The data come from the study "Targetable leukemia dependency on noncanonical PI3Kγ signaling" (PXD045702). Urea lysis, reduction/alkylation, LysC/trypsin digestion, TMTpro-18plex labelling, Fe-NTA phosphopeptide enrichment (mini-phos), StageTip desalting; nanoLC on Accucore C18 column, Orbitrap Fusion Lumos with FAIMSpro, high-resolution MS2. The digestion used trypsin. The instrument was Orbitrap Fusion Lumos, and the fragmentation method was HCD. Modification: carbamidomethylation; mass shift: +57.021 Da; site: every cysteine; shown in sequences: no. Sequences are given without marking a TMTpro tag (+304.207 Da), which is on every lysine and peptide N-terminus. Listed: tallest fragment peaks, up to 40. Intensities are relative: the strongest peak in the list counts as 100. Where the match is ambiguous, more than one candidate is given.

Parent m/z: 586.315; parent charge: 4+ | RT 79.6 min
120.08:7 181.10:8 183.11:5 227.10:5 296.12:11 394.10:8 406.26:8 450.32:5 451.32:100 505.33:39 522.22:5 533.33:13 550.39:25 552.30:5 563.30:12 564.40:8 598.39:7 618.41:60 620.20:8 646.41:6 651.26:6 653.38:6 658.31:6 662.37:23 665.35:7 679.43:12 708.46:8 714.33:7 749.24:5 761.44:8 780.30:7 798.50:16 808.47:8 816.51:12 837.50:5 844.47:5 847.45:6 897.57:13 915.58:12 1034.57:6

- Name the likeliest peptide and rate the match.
  TVLPTVPES[Phospho]PEEEVK [firm]

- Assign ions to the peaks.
  451.32  y1
618.41  b3
505.33  b2
550.39  y2
798.50  b5-H2O
897.57  b6-H2O
679.43  y3
816.51  b5
915.58  b6
406.26  b1
394.10  int PES[Phospho]
620.20  int PES[Phospho]PE
808.47  y4
714.33  y9^2+
665.35  y9-H3PO4^2+
1034.57  y6
749.24  int PES[Phospho]PEE
227.10  int PE
552.30  y7-H3PO4^2+

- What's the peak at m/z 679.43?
  The ion y3 gives the peak at m/z 679.43; it corresponds to the last 3 residues (EVK), charge 1+.

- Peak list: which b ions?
  b1, b2, b3, b5 and b6.

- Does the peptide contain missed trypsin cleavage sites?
  No missed cleavages.